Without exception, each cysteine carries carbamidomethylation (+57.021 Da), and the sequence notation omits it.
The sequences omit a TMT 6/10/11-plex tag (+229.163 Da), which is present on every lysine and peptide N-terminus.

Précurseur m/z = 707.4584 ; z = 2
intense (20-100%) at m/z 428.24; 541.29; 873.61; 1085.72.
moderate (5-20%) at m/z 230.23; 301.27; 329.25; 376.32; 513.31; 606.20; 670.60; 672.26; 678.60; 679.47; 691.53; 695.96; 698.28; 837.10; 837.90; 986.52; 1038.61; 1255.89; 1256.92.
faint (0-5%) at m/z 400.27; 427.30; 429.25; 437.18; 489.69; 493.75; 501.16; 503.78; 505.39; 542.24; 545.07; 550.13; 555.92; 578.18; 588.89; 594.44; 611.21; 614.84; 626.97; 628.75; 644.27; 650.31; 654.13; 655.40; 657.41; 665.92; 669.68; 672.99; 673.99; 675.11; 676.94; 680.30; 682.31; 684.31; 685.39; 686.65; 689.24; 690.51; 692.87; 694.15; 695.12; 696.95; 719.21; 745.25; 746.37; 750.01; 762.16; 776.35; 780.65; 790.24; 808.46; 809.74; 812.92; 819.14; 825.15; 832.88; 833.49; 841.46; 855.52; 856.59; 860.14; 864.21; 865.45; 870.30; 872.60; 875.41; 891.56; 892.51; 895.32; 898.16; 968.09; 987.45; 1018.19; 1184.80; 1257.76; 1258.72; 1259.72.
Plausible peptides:
- VVLPGLTEK, 0.99
Precursor error: +1.0 ppm; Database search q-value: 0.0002; From protein: ATP-dependent rRNA helicase RRP3 (PAPYR_2533, A0ABQ8URX5); Organism: Paratrimastix pyriformis
Explained peaks: 873.61 = y6 | 541.29 = b3 | 428.24 = b2 | 1085.72 = y8 | 329.25 = b1 | 986.52 = y7 | 698.28 = parent-H2O 2+ | 376.32 = y1 | 301.27 = a1 | 513.31 = a3 | 1038.61 = b8 | 776.35 = y5 | 855.52 = y6-H2O | 505.39 = y2 | 542.24 = b3 M+1 | 400.27 = a2 | 987.45 = y7 M+1 | 808.46 = b6 | 429.25 = b2 M+1

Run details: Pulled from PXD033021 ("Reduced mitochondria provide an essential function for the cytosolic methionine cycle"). The sample is from Paratrimastix pyriformis. Recorded for this sample: material: cells; tmt channels: differential centrifugation subcellular fractions (LOPIT). Proteolysis was carried out with trypsin. Tandem mass spectra were obtained on Orbitrap Fusion by means of CID fragmentation. The fragment scans are low resolution (about ±0.5 m/z).